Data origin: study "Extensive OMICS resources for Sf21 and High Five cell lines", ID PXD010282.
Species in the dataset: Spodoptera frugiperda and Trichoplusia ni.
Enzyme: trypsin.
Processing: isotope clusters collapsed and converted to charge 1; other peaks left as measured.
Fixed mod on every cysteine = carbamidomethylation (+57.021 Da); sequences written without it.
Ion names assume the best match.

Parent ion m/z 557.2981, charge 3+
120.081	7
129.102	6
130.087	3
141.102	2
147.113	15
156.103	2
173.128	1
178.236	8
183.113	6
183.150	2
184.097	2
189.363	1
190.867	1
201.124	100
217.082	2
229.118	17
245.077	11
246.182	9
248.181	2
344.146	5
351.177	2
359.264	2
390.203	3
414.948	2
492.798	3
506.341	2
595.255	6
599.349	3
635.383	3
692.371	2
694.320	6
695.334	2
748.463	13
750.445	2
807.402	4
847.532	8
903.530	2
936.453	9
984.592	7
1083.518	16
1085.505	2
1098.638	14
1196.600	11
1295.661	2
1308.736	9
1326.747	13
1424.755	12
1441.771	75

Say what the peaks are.
y1 +K 147.113
y2 +V 246.182
y3 +L 359.264
y4 +F 506.341
y5 +E 635.383
y6 +L 748.463
y7 +V 847.532
y8 +H 984.592
y8 2+ 492.798
y9 +N 1098.638
y10 2+ +V 599.349
y11 +E 1326.747
y12 +D 1441.771
b2 +DL 229.118
b3 +D 344.146
y1-H2O 129.102
y1-NH3 130.087
y11-H2O 1308.736
y12-NH3 1424.755
a2 201.124
internal DE-CO 217.082
internal DE 245.077
internal VNH 351.177
internal LEF 390.203
immonium F 120.081

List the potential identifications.
DLDEVNHVLEFLVK [99%]

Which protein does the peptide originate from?
Ankyrin repeat and LEM domain-containing protein 2-like (LOC113499885, A0A7E5W6Y9, Trichoplusia ni), residues 519 to 532.

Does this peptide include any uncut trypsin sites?
No site was missed.